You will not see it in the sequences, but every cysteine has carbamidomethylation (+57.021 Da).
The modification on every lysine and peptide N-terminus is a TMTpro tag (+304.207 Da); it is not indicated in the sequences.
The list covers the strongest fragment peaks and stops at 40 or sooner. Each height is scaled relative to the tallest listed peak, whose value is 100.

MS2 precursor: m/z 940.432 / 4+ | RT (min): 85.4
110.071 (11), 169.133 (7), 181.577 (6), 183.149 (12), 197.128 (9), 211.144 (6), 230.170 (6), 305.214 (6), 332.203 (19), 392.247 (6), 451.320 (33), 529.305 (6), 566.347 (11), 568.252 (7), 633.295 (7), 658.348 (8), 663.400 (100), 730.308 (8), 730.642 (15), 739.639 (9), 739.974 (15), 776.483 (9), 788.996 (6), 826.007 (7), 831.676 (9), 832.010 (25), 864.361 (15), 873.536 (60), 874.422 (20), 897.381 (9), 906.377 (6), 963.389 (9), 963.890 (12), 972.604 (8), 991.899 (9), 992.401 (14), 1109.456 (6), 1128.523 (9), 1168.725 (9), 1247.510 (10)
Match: SHETDGGS(ph)AHGDEEDDGPHFEPVVPLPDK
ID confidence: probable, 95%
Competing matches: nothing close
Chemical formula: C146[13C]14H239N38[15N]4O60P; Explained intensity: 72%; Bond coverage: 11 of 28; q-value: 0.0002; Organism: Mus musculus; Residues whose order the peaks leave open: T4-D5, G6-E21, P22-V23
Explained peaks: y3+ = 663.400 | y5+ = 873.536 | y1+ = 451.320 | b5+ = 874.422 | y3++ = 332.203 | b17-H3PO4++ iso1 = 992.401 | b16-H3PO4++ iso1 = 963.890 | int PL-CO = 183.149 | y2+ = 566.347 | immonium H = 110.071 | b17-H3PO4++ = 991.899 | y4+ = 776.483 | b9-H3PO4+ = 1128.523 | int PV = 197.128 | b16-H3PO4++ = 963.389 | y8+ = 1168.725 | b3+ = 658.348 | y6+ = 972.604 | int PV-CO = 169.133 | b10-H3PO4++ = 633.295 | int PL = 211.144 | b1+ = 392.247 | b2+ = 529.305 | intact tag = 305.214

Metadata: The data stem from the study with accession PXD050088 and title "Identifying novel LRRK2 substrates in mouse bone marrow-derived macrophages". Biological source: Mus musculus. Sample details: material: bone marrow-derived macrophages. Digested with trypsin. Fragmentation by HCD; spectra measured on Orbitrap Eclipse.